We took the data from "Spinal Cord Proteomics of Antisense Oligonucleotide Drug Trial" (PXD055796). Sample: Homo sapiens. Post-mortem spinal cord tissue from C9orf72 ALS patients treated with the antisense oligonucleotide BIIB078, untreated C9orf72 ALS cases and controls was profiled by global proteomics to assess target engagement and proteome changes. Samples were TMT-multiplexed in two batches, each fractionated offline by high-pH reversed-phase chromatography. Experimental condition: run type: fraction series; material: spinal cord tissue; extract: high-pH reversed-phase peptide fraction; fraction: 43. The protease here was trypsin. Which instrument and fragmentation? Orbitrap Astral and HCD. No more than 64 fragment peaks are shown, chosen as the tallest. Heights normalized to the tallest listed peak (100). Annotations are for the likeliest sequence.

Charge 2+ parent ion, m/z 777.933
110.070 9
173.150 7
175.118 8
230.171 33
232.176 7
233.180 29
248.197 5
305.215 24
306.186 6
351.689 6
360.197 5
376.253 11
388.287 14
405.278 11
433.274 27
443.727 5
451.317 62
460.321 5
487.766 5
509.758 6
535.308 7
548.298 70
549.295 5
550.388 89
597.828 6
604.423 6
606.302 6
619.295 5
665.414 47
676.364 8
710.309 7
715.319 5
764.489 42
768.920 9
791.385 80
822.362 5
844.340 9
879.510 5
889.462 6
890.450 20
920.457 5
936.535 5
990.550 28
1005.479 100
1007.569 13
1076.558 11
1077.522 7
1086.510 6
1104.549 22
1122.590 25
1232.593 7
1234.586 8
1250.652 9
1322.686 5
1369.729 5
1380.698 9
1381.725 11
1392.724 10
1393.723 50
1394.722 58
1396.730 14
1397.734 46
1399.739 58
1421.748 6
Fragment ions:
451.317,y1
550.388,y2
665.414,y3
764.489,y4
879.510,y5
1007.569,y6
1122.590,y7
433.274,b1
548.298,b2
676.364,b3
791.385,b4
890.450,b5
1005.479,b6
1104.549,b7
990.550,y6-NH3
405.278,a1
1076.558,a7
768.920,precursor-H2O++
305.215,tag ion
Candidate peptides:
1. [+304.2071]-QDQDVDVK[+304.2071] [99%]
Modifications: a TMTpro tag on the N-terminus and a TMTpro tag on K8; Chemical formula: C54[13C]14H113N13[15N]4O23; Bonds covered: 7 of 7; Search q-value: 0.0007; From protein: Serine/threonine-protein phosphatase 2A 65 kDa regulatory subunit A alpha isoform (PPP2R1A, P30153); Residues: 569-576; Order taken from the database: none